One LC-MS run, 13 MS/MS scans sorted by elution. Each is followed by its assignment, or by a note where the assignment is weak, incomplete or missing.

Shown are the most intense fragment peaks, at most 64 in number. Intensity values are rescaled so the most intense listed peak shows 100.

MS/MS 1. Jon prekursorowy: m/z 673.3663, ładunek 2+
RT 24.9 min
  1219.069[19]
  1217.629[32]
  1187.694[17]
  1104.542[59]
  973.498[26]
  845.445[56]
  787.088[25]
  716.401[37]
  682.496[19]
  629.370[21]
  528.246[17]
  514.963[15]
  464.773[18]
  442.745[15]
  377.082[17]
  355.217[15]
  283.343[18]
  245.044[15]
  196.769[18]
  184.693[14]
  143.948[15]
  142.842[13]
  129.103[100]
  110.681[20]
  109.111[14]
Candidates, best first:
* KLMQESGVAVQR | secure
Calculated mass: 1344.7184 Da
Explained intensity: 39%
From protein: Succinate--CoA ligase [GDP-forming] subunit beta, mitochondrial (SUCLG2, A0A8P4GB30)
Precursor neutral mass: 1344.718 Da
Ion assignments:
  1219.069[19] ?
  1217.629[32] y11
  1187.694[17] ?
  1104.542[59] y10
  973.498[26] y9
  845.445[56] y8
  787.088[25] ?
  716.401[37] y7
  682.496[19] ?
  629.370[21] y6
  528.246[17] ?
  514.963[15] ?
  464.773[18] ?
  442.745[15] ?
  377.082[17] ?
  355.217[15] b3-H2O
  283.343[18] ?
  245.044[15] ?
  196.769[18] ?
  184.693[14] ?
  143.948[15] ?
  142.842[13] ?
  129.103[100] ?
  110.681[20] ?
  109.111[14] ?

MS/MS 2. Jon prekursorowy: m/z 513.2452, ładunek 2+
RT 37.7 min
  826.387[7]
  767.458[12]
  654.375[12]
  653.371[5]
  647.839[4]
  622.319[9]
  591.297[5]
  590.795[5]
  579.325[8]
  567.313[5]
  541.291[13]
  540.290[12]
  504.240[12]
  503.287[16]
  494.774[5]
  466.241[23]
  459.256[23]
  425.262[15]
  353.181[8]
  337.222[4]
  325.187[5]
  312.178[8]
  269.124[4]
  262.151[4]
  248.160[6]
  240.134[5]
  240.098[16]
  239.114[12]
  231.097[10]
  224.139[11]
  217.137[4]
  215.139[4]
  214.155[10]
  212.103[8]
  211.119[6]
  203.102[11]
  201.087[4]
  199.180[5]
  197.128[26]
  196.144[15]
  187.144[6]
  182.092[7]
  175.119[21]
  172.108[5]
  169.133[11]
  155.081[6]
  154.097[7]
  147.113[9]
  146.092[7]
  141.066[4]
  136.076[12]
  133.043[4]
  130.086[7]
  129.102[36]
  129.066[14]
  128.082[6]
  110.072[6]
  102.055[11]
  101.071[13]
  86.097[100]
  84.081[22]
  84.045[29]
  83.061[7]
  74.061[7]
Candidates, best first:
* QASC[Carbamidomethyl]LGFSR | secure
Calculated mass: 1024.4760 Da
Explained intensity: 32%
From protein: Apolipoprotein M (LOC127358085, A0A8P4G5L4)
Precursor neutral mass: 1024.476 Da
Ion assignments:
  826.387[7] y7
  767.458[12] ?
  654.375[12] ?
  653.371[5] ?
  647.839[4] ?
  622.319[9] ?
  591.297[5] ?
  590.795[5] ?
  579.325[8] y5
  567.313[5] ?
  541.291[13] ?
  540.290[12] ?
  504.240[12] precursor-H2O^2
  503.287[16] ?
  494.774[5] ?
  466.241[23] y4
  459.256[23] ?
  425.262[15] ?
  353.181[8] ?
  337.222[4] ?
  325.187[5] ?
  312.178[8] ?
  269.124[4] b3-H2O
  262.151[4] y2
  248.160[6] ?
  240.134[5] ?
  240.098[16] ?
  239.114[12] ?
  231.097[10] ?
  224.139[11] ?
  217.137[4] ?
  215.139[4] ?
  214.155[10] ?
  212.103[8] ?
  211.119[6] ?
  203.102[11] ?
  201.087[4] ?
  199.180[5] ?
  197.128[26] ?
  196.144[15] ?
  187.144[6] ?
  182.092[7] b2-H2O
  175.119[21] y1
  172.108[5] a2
  169.133[11] ?
  155.081[6] ?
  154.097[7] ?
  147.113[9] ?
  146.092[7] ?
  141.066[4] ?
  136.076[12] ?
  133.043[4] imm(C(cam))
  130.086[7] ?
  129.102[36] ?
  129.066[14] ?
  128.082[6] ?
  110.072[6] ?
  102.055[11] ?
  101.071[13] a1
  86.097[100] imm(L/I)
  84.081[22] ?
  84.045[29] imm(Q-NH3)
  83.061[7] ?
  74.061[7] ?

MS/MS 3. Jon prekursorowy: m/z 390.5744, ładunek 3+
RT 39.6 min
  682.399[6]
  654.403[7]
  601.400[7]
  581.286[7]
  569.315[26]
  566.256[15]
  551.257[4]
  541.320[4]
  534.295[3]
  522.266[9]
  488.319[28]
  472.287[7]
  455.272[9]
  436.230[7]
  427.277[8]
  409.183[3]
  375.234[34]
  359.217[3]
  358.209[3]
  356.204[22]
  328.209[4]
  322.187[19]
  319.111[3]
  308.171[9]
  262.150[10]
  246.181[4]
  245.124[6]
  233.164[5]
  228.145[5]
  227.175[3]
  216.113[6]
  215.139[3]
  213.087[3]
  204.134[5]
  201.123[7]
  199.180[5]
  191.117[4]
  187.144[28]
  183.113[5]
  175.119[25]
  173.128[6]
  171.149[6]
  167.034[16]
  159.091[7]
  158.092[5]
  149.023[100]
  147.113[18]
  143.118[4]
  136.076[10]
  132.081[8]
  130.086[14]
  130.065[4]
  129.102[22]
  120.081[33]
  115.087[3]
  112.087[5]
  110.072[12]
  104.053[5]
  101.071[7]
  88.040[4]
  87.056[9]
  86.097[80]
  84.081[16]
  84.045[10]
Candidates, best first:
* RAQVNILISR | secure
Calculated mass: 1168.7040 Da
Explained intensity: 41%
From protein: Lysosome membrane protein 2 (LOC127370461, A0A8C4F2D3)
Precursor neutral mass: 1168.701 Da
Ion assignments:
  682.399[6] b6
  654.403[7] a6
  601.400[7] y5
  581.286[7] ?
  569.315[26] b5
  566.256[15] ?
  551.257[4] ?
  541.320[4] a5
  534.295[3] ?
  522.266[9] ?
  488.319[28] y4
  472.287[7] ?
  455.272[9] b4
  436.230[7] ?
  427.277[8] a4
  409.183[3] ?
  375.234[34] y3
  359.217[3] ?
  358.209[3] y3-NH3
  356.204[22] b3
  328.209[4] a3
  322.187[19] ?
  319.111[3] ?
  308.171[9] ?
  262.150[10] y2
  246.181[4] ?
  245.124[6] y2-NH3
  233.164[5] ?
  228.145[5] b2
  227.175[3] ?
  216.113[6] ?
  215.139[3] ?
  213.087[3] ?
  204.134[5] ?
  201.123[7] ?
  199.180[5] ?
  191.117[4] ?
  187.144[28] ?
  183.113[5] ?
  175.119[25] y1
  173.128[6] ?
  171.149[6] ?
  167.034[16] ?
  159.091[7] ?
  158.092[5] y1-NH3
  149.023[100] ?
  147.113[18] ?
  143.118[4] ?
  136.076[10] ?
  132.081[8] ?
  130.086[14] ?
  130.065[4] ?
  129.102[22] ?
  120.081[33] ?
  115.087[3] ?
  112.087[5] imm(R-NH3)
  110.072[12] ?
  104.053[5] ?
  101.071[7] imm(Q)
  88.040[4] ?
  87.056[9] imm(N)
  86.097[80] imm(L/I)
  84.081[16] ?
  84.045[10] imm(Q-NH3)

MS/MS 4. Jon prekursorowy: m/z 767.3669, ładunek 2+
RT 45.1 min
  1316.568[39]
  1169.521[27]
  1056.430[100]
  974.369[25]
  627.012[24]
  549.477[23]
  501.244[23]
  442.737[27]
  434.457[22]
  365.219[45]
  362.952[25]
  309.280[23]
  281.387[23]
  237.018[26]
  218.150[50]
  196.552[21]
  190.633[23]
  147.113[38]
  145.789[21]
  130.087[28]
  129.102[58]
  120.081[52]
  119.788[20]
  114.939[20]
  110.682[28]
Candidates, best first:
* [Gln->pyro-Glu]-QRESNTAGNDIFAK | probable
Calculated mass: 1532.7219 Da
Explained intensity: 54%
From protein: Chloride intracellular channel protein (clic5b, A0A8P4KMX3)
Precursor neutral mass: 1532.719 Da
Ion assignments:
  1316.568[39] b12
  1169.521[27] b11
  1056.430[100] b10
  974.369[25] ?
  627.012[24] ?
  549.477[23] ?
  501.244[23] ?
  442.737[27] ?
  434.457[22] ?
  365.219[45] y3
  362.952[25] ?
  309.280[23] ?
  281.387[23] ?
  237.018[26] ?
  218.150[50] y2
  196.552[21] ?
  190.633[23] ?
  147.113[38] y1
  145.789[21] ?
  130.087[28] y1-NH3
  129.102[58] y1-H2O
  120.081[52] imm(F)
  119.788[20] ?
  114.939[20] ?
  110.682[28] ?

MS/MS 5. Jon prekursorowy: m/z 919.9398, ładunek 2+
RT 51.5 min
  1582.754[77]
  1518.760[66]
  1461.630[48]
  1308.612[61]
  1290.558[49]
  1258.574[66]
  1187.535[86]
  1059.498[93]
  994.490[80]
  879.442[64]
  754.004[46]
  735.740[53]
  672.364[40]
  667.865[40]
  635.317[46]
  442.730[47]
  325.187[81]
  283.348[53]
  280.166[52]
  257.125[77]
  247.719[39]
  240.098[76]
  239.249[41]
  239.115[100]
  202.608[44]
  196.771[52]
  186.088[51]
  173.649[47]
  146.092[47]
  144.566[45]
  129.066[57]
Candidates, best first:
* QQPLNAEGSTNTM[Oxidation]LYR | uncertain
Precursor neutral mass: 1837.865 Da
Ion assignments:
  1582.754[77] y14
  1518.760[66] y14-CH4SO
  1461.630[48] ?
  1308.612[61] y12-CH4SO
  1290.558[49] ?
  1258.574[66] y11
  1187.535[86] y10
  1059.498[93] ?
  994.490[80] y9-CH4SO
  879.442[64] ?
  754.004[46] ?
  735.740[53] ?
  672.364[40] ?
  667.865[40] ?
  635.317[46] b6-NH3
  442.730[47] ?
  325.187[81] internal-PLN
  283.348[53] ?
  280.166[52] ?
  257.125[77] b2
  247.719[39] ?
  240.098[76] b2-NH3
  239.249[41] ?
  239.115[100] b2-H2O
  202.608[44] ?
  196.771[52] ?
  186.088[51] ?
  173.649[47] ?
  146.092[47] ?
  144.566[45] ?
  129.066[57] ?

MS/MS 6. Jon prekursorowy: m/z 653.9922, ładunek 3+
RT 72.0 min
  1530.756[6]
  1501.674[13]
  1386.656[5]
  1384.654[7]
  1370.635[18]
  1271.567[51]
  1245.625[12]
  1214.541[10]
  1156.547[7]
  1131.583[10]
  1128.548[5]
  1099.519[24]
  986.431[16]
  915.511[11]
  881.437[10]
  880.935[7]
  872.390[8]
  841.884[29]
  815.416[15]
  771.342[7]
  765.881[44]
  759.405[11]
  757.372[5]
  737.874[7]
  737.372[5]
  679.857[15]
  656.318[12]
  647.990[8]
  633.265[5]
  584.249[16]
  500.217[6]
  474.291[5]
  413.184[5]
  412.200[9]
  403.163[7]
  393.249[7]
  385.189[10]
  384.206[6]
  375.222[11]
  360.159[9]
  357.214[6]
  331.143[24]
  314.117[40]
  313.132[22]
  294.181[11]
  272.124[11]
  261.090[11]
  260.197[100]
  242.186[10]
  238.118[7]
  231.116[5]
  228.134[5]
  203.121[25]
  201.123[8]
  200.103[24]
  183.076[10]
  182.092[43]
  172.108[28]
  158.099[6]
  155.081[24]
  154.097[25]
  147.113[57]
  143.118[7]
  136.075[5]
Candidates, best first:
* QAMVGDINTDRPGMVDLK | secure
Calculated mass: 1958.9554 Da
Explained intensity: 71%
From protein: Acyl-CoA binding domain containing 7 (A0A8C4I8X7)
Precursor neutral mass: 1958.955 Da
Ion assignments:
  1530.756[6] y14
  1501.674[13] ?
  1386.656[5] ?
  1384.654[7] ?
  1370.635[18] ?
  1271.567[51] ?
  1245.625[12] y11
  1214.541[10] ?
  1156.547[7] ?
  1131.583[10] y10
  1128.548[5] ?
  1099.519[24] ?
  986.431[16] ?
  915.511[11] y8
  881.437[10] y16^2 M+1
  880.935[7] y16^2
  872.390[8] ?
  841.884[29] b16-H2O^2
  815.416[15] y15^2
  771.342[7] ?
  765.881[44] y14^2
  759.405[11] y7
  757.372[5] y14-NH3^2
  737.874[7] y13^2 M+1
  737.372[5] y13^2
  679.857[15] y12^2
  656.318[12] ?
  647.990[8] precursor-H2O^3
  633.265[5] ?
  584.249[16] b6-H2O
  500.217[6] internal-PGMVD
  474.291[5] y4
  413.184[5] b4-NH3
  412.200[9] b4-H2O
  403.163[7] internal-MVGD
  393.249[7] ?
  385.189[10] internal-PGMV
  384.206[6] ?
  375.222[11] y3
  360.159[9] ?
  357.214[6] y3-H2O
  331.143[24] b3
  314.117[40] b3-NH3
  313.132[22] b3-H2O
  294.181[11] ?
  272.124[11] internal-VGD
  261.090[11] ?
  260.197[100] y2
  242.186[10] y2-H2O
  238.118[7] ?
  231.116[5] internal-MV
  228.134[5] internal-IN
  203.121[25] internal-MV-CO
  201.123[8] ?
  200.103[24] b2
  183.076[10] b2-NH3
  182.092[43] b2-H2O
  172.108[28] a2
  158.099[6] ?
  155.081[24] internal-PG
  154.097[25] ?
  147.113[57] y1
  143.118[7] ?
  136.075[5] ?

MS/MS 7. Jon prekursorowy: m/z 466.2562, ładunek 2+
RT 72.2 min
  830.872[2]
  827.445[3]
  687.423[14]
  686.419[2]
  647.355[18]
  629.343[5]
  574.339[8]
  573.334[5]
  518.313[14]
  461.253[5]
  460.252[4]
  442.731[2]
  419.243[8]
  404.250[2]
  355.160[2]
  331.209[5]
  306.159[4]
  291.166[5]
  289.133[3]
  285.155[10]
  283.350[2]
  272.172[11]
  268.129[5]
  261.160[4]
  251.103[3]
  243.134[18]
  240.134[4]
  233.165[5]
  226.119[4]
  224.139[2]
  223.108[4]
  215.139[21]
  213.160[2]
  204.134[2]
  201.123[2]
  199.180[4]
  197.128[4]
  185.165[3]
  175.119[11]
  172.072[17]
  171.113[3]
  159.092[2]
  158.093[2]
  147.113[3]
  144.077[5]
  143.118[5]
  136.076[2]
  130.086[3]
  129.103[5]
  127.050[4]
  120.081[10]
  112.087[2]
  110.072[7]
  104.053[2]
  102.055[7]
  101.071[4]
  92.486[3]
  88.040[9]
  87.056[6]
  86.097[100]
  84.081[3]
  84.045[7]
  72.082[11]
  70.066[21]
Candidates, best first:
* NGLEVLMR | secure
Calculated mass: 930.4957 Da
Explained intensity: 61%
From protein: Mitochondrial 2-oxoglutarate/malate carrier protein (slc25a11, A0A8P4K7E1)
Precursor neutral mass: 930.498 Da
Ion assignments:
  830.872[2] ?
  827.445[3] ?
  687.423[14] ?
  686.419[2] ?
  647.355[18] y5
  629.343[5] y5-H2O
  574.339[8] ?
  573.334[5] ?
  518.313[14] y4
  461.253[5] ?
  460.252[4] ?
  442.731[2] ?
  419.243[8] y3
  404.250[2] ?
  355.160[2] ?
  331.209[5] ?
  306.159[4] y2
  291.166[5] ?
  289.133[3] y2-NH3
  285.155[10] b3
  283.350[2] ?
  272.172[11] ?
  268.129[5] b3-NH3
  261.160[4] ?
  251.103[3] ?
  243.134[18] internal-LE
  240.134[4] ?
  233.165[5] ?
  226.119[4] ?
  224.139[2] ?
  223.108[4] ?
  215.139[21] internal-LE-CO
  213.160[2] internal-VL
  204.134[2] ?
  201.123[2] ?
  199.180[4] ?
  197.128[4] ?
  185.165[3] internal-VL-CO
  175.119[11] y1
  172.072[17] b2
  171.113[3] internal-GL
  159.092[2] ?
  158.093[2] y1-NH3
  147.113[3] ?
  144.077[5] a2
  143.118[5] internal-GL-CO
  136.076[2] ?
  130.086[3] ?
  129.103[5] ?
  127.050[4] ?
  120.081[10] ?
  112.087[2] imm(R-NH3)
  110.072[7] ?
  104.053[2] imm(M)
  102.055[7] imm(E)
  101.071[4] ?
  92.486[3] ?
  88.040[9] ?
  87.056[6] a1
  86.097[100] imm(L/I)
  84.081[3] ?
  84.045[7] imm(E-H2O)
  72.082[11] imm(V)
  70.066[21] ?

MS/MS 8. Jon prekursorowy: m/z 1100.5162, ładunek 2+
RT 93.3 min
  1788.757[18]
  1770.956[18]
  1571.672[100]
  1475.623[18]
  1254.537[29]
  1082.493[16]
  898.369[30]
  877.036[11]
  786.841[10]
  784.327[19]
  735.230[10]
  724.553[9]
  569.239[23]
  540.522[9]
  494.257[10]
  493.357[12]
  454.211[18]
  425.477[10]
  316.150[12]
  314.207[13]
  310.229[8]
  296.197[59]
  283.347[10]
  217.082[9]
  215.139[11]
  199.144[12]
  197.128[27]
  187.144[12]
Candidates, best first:
* LTVVDTPGYGDAINSQDC[Carbamidomethyl]FK | probable
Calculated mass: 2199.0154 Da
Explained intensity: 72%
From protein: Septin (zgc:63587, A0A8C4DYZ2)
Precursor neutral mass: 2199.018 Da
Ion assignments:
  1788.757[18] ?
  1770.956[18] ?
  1571.672[100] y14
  1475.623[18] ?
  1254.537[29] y11
  1082.493[16] y9
  898.369[30] y7
  877.036[11] ?
  786.841[10] ?
  784.327[19] y6
  735.230[10] ?
  724.553[9] ?
  569.239[23] y4
  540.522[9] ?
  494.257[10] ?
  493.357[12] ?
  454.211[18] y3
  425.477[10] ?
  316.150[12] internal-VDT
  314.207[13] b3
  310.229[8] ?
  296.197[59] b3-H2O
  283.347[10] ?
  217.082[9] internal-DT
  215.139[11] b2
  199.144[12] internal-VV
  197.128[27] b2-H2O
  187.144[12] a2

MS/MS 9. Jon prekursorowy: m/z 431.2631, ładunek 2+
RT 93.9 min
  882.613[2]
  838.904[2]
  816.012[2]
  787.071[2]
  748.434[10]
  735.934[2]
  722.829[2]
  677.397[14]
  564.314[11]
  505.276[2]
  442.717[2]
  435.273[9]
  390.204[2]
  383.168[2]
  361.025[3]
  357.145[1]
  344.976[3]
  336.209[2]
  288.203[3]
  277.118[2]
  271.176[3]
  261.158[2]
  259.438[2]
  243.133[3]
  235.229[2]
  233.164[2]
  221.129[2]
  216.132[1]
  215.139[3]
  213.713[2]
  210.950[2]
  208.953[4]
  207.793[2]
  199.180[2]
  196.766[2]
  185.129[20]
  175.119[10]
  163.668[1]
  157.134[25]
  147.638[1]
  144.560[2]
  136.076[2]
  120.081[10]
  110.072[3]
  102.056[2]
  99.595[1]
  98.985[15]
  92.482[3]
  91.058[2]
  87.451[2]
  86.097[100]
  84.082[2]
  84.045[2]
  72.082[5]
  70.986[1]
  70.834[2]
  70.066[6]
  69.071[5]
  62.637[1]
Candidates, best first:
* IALEFLR | probable
Calculated mass: 860.5120 Da
Explained intensity: 71%
From protein: COMM domain-containing protein (A0A8P4GLW4)
Precursor neutral mass: 860.512 Da
Ion assignments:
  882.613[2] ?
  838.904[2] ?
  816.012[2] ?
  787.071[2] ?
  748.434[10] y6
  735.934[2] ?
  722.829[2] ?
  677.397[14] y5
  564.314[11] y4
  505.276[2] ?
  442.717[2] ?
  435.273[9] y3
  390.204[2] internal-LEF
  383.168[2] ?
  361.025[3] ?
  357.145[1] ?
  344.976[3] ?
  336.209[2] ?
  288.203[3] y2
  277.118[2] internal-EF
  271.176[3] y2-NH3
  261.158[2] internal-FL
  259.438[2] ?
  243.133[3] internal-LE
  235.229[2] ?
  233.164[2] internal-FL-CO
  221.129[2] ?
  216.132[1] ?
  215.139[3] internal-LE-CO
  213.713[2] ?
  210.950[2] ?
  208.953[4] ?
  207.793[2] ?
  199.180[2] ?
  196.766[2] ?
  185.129[20] b2
  175.119[10] y1
  163.668[1] ?
  157.134[25] a2
  147.638[1] ?
  144.560[2] ?
  136.076[2] ?
  120.081[10] imm(F)
  110.072[3] ?
  102.056[2] imm(E)
  99.595[1] ?
  98.985[15] ?
  92.482[3] ?
  91.058[2] ?
  87.451[2] ?
  86.097[100] imm(L/I)
  84.082[2] ?
  84.045[2] imm(E-H2O)
  72.082[5] ?
  70.986[1] ?
  70.834[2] ?
  70.066[6] ?
  69.071[5] ?
  62.637[1] ?

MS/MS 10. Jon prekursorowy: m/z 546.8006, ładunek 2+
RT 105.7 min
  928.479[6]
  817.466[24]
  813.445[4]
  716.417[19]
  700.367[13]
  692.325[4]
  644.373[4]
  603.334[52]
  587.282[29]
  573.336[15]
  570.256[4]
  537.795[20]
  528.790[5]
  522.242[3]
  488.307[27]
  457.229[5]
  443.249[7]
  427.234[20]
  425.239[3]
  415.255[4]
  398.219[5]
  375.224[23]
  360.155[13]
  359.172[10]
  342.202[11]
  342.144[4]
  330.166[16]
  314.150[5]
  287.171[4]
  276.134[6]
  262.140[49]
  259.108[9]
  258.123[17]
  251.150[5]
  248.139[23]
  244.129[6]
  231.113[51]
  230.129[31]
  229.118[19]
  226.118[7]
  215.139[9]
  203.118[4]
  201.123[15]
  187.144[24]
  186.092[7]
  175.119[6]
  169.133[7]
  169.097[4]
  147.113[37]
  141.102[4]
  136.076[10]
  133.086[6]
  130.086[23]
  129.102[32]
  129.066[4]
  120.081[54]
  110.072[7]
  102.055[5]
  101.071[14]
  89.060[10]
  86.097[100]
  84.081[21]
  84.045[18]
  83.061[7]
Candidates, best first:
* QFTIDLLDK | secure
Calculated mass: 1091.5863 Da
Explained intensity: 75%
From protein: Carboxylesterase 2b (ces2b, A0A8P4GEB0)
Precursor neutral mass: 1091.587 Da
Ion assignments:
  928.479[6] b8-H2O
  817.466[24] y7
  813.445[4] b7-H2O
  716.417[19] y6
  700.367[13] b6-H2O
  692.325[4] ?
  644.373[4] ?
  603.334[52] y5
  587.282[29] b5-H2O
  573.336[15] ?
  570.256[4] ?
  537.795[20] precursor-H2O^2
  528.790[5] ?
  522.242[3] ?
  488.307[27] y4
  457.229[5] internal-DLLD
  443.249[7] internal-TIDL
  427.234[20] ?
  425.239[3] ?
  415.255[4] ?
  398.219[5] ?
  375.224[23] y3
  360.155[13] b3-NH3
  359.172[10] b3-H2O
  342.202[11] internal-IDL
  342.144[4] ?
  330.166[16] internal-TID
  314.150[5] ?
  287.171[4] ?
  276.134[6] b2
  262.140[49] y2
  259.108[9] b2-NH3
  258.123[17] b2-H2O
  251.150[5] ?
  248.139[23] a2
  244.129[6] y2-H2O
  231.113[51] ?
  230.129[31] ?
  229.118[19] internal-ID
  226.118[7] ?
  215.139[9] internal-TI
  203.118[4] ?
  201.123[15] internal-ID-CO
  187.144[24] internal-TI-CO
  186.092[7] ?
  175.119[6] ?
  169.133[7] ?
  169.097[4] ?
  147.113[37] y1
  141.102[4] ?
  136.076[10] ?
  133.086[6] ?
  130.086[23] y1-NH3
  129.102[32] y1-H2O
  129.066[4] ?
  120.081[54] imm(F)
  110.072[7] ?
  102.055[5] ?
  101.071[14] a1
  89.060[10] ?
  86.097[100] imm(L/I)
  84.081[21] imm(K-NH3)
  84.045[18] imm(Q-NH3)
  83.061[7] ?

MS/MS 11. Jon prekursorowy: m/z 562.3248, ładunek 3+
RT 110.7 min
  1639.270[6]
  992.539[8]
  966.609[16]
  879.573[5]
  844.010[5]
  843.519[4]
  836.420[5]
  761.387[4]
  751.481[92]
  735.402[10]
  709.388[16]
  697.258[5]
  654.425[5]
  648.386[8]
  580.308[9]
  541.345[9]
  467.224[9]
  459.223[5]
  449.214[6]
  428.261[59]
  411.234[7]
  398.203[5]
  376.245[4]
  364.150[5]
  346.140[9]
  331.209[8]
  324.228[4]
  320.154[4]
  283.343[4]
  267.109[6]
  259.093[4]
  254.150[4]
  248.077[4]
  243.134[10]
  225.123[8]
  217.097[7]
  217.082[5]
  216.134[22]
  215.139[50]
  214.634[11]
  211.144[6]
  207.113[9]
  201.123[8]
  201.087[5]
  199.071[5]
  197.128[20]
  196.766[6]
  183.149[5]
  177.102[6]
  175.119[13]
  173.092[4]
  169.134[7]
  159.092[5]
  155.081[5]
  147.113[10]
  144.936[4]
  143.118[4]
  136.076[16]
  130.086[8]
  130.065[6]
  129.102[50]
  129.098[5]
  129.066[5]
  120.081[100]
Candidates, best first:
* ELFSELSKPLLPVGR | secure
Calculated mass: 1683.9560 Da
Explained intensity: 66%
From protein: Eukaryotic translation initiation factor 4 gamma, 3a (eif4g3a, A0A8C4GXP7)
Precursor neutral mass: 1683.953 Da
Ion assignments:
  1639.270[6] ?
  992.539[8] ?
  966.609[16] y9
  879.573[5] y8
  844.010[5] ?
  843.519[4] ?
  836.420[5] ?
  761.387[4] ?
  751.481[92] y7
  735.402[10] ?
  709.388[16] ?
  697.258[5] ?
  654.425[5] y6
  648.386[8] y12^2
  580.308[9] ?
  541.345[9] y5
  467.224[9] ?
  459.223[5] b4-H2O
  449.214[6] ?
  428.261[59] y4
  411.234[7] y4-NH3
  398.203[5] ?
  376.245[4] y7^2
  364.150[5] internal-FSE
  346.140[9] internal-FSE-H2O
  331.209[8] y3
  324.228[4] internal-PLL
  320.154[4] ?
  283.343[4] ?
  267.109[6] ?
  259.093[4] ?
  254.150[4] internal-PVG
  248.077[4] ?
  243.134[10] b2
  225.123[8] b2-H2O
  217.097[7] ?
  217.082[5] internal-SE
  216.134[22] internal-SK
  215.139[50] a2
  214.634[11] y4^2
  211.144[6] internal-PL
  207.113[9] ?
  201.123[8] internal-LS
  201.087[5] ?
  199.071[5] internal-SE-H2O
  197.128[20] internal-PV
  196.766[6] ?
  183.149[5] internal-PL-CO
  177.102[6] ?
  175.119[13] y1
  173.092[4] ?
  169.134[7] internal-PV-CO
  159.092[5] ?
  155.081[5] ?
  147.113[10] ?
  144.936[4] ?
  143.118[4] ?
  136.076[16] ?
  130.086[8] ?
  130.065[6] ?
  129.102[50] ?
  129.098[5] ?
  129.066[5] ?
  120.081[100] imm(F)

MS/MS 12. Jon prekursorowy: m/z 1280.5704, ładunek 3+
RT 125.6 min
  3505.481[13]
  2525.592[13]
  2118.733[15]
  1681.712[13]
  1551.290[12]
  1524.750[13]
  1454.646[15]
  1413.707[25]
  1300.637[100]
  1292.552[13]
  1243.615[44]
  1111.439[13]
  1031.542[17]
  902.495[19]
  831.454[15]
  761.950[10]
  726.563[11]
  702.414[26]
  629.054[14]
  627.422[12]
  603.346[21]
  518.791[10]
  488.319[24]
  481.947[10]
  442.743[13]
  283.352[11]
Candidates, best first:
* VDVDEYDENKFVDEEDGGENQLGPDEAEVDSLIR | probable
Calculated mass: 3838.6817 Da
Explained intensity: 58%
From protein: Actin-related protein 2/3 complex subunit 5 (A0A8C4D8L2)
Precursor neutral mass: 3838.689 Da
Ion assignments:
  3505.481[13] ?
  2525.592[13] ?
  2118.733[15] ?
  1681.712[13] ?
  1551.290[12] ?
  1524.750[13] y14-NH3
  1454.646[15] ?
  1413.707[25] ?
  1300.637[100] y12
  1292.552[13] ?
  1243.615[44] y11
  1111.439[13] ?
  1031.542[17] y9
  902.495[19] y8
  831.454[15] y7
  761.950[10] ?
  726.563[11] ?
  702.414[26] y6
  629.054[14] ?
  627.422[12] ?
  603.346[21] y5
  518.791[10] ?
  488.319[24] y4
  481.947[10] ?
  442.743[13] y8-H2O^2
  283.352[11] ?

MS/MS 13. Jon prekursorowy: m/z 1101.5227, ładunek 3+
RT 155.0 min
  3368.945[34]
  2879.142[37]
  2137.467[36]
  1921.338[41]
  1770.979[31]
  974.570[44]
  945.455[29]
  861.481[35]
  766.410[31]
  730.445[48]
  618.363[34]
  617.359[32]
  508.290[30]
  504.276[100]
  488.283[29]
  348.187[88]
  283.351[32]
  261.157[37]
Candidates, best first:
* IAC[Carbamidomethyl]ANVLSDLYAMGVTEC[Carbamidomethyl]DNMLMLLGVSNK | uncertain
Precursor neutral mass: 3301.546 Da
Ion assignments:
  3368.945[34] ?
  2879.142[37] ?
  2137.467[36] ?
  1921.338[41] ?
  1770.979[31] ?
  974.570[44] y9
  945.455[29] ?
  861.481[35] y8
  766.410[31] ?
  730.445[48] y7
  618.363[34] ?
  617.359[32] y6
  508.290[30] ?
  504.276[100] y5
  488.283[29] ?
  348.187[88] y3
  283.351[32] ?
  261.157[37] y2

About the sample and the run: Source species: Dicentrarchus labrax. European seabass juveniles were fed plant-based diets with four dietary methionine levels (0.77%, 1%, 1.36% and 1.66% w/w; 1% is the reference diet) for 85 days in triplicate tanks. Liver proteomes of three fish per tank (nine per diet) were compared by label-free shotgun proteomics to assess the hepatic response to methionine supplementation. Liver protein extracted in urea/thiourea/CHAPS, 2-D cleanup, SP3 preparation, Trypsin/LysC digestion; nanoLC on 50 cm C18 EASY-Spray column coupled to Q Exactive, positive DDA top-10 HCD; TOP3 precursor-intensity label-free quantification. Conditions of this sample: material: liver; time: 85 days of feeding. Cleavage enzyme: trypsin. The mass spectrometer was Q Exactive.